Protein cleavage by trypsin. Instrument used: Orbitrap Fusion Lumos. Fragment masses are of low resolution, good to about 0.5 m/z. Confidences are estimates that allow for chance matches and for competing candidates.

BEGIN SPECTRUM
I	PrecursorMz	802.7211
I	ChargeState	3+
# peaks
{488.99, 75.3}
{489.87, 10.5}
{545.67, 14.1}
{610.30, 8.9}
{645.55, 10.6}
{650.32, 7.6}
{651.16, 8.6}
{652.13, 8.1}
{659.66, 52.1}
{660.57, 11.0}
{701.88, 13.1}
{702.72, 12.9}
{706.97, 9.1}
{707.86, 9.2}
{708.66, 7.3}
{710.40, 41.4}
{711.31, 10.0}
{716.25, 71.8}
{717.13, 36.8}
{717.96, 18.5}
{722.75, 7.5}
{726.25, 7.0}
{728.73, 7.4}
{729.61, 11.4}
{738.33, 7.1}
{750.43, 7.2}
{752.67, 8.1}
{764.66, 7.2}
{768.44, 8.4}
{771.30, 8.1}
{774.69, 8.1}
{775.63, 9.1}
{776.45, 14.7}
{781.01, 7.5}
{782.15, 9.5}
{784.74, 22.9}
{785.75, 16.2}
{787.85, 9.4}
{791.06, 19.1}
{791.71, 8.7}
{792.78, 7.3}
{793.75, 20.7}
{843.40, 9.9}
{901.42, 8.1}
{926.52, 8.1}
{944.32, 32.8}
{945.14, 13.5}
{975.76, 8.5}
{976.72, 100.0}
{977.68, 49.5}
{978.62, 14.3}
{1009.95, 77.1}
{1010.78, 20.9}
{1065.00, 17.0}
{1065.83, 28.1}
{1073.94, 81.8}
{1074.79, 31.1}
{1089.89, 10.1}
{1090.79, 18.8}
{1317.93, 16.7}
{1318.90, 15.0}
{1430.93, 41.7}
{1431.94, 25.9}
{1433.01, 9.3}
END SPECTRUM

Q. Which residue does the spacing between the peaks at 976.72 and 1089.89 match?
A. Peak-to-peak difference 113.17; matches leucine or isoleucine (L/I), residue mass 113.08.

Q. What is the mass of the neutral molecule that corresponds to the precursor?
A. Take the m/z, subtract 1.00728, multiply what remains by 3, and you get 2405.141 Da.

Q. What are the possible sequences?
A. FLQMSDDHPFVIPEM[Oxidation]EVSLR (prob. 0.99)

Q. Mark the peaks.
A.
y8++: 488.99
y9++: 545.67
b11++: 659.66
b12++: 716.25
b6+: 722.75
y6+: 750.43
b13++: 764.66
y14++: 843.40
y16++: 944.32
y8+: 976.72
y8+ isotope: 977.68
y17++: 1009.95
y18++: 1073.94
y9+: 1089.89
b11+: 1317.93
b11+ isotope: 1318.90
b12+: 1430.93
b12+ isotope: 1431.94

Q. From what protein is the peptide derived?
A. 2-oxoglutarate dehydrogenase, mitochondrial (SELMODRAFT_93779, D8RHR0), residues 739 to 758 (not unique: other genes encoding it, 1).

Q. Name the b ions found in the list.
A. b6, b11, b12 and b13.

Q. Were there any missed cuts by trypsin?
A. No site was missed.

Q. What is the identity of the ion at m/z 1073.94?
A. m/z 1073.94 is y18++: the last 18 residues (QMSDDHPFVIPEMEVSLR), charge 2+.